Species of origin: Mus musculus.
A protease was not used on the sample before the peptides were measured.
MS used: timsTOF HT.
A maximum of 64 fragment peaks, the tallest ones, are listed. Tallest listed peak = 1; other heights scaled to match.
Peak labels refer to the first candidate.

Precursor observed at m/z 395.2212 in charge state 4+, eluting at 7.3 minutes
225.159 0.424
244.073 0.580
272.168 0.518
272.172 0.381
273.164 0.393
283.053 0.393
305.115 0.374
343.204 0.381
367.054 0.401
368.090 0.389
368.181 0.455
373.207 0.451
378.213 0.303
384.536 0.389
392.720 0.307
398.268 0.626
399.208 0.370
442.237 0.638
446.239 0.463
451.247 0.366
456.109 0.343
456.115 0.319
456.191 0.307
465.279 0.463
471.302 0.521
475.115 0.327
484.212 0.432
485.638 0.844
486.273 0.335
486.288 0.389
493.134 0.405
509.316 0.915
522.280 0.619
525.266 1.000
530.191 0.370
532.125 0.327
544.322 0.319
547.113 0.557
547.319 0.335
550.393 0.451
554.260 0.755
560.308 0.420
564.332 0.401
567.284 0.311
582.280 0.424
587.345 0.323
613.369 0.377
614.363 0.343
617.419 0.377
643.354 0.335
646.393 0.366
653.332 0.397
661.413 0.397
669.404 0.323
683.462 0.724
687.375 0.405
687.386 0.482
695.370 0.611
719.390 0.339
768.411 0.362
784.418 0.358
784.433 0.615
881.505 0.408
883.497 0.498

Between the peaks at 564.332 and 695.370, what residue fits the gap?
With a residue mass of 131.040, methionine (M) matches the gap of 131.038.

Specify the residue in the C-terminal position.
A = alanine.

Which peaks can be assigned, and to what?
225.159 is b2-NH3, 343.204 is y3, 384.536 is y10³⁺, 392.720 is y7²⁺, 446.239 is b9²⁺, 471.302 is y4, 564.332 is b6, 687.375 is y6, 695.370 is b7, 784.433 is y7, 883.497 is y8

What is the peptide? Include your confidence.
IKGAGHMVPTDKPRA (confidence 99%)

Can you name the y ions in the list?
y3, y4, y6, y7, y8 and y10.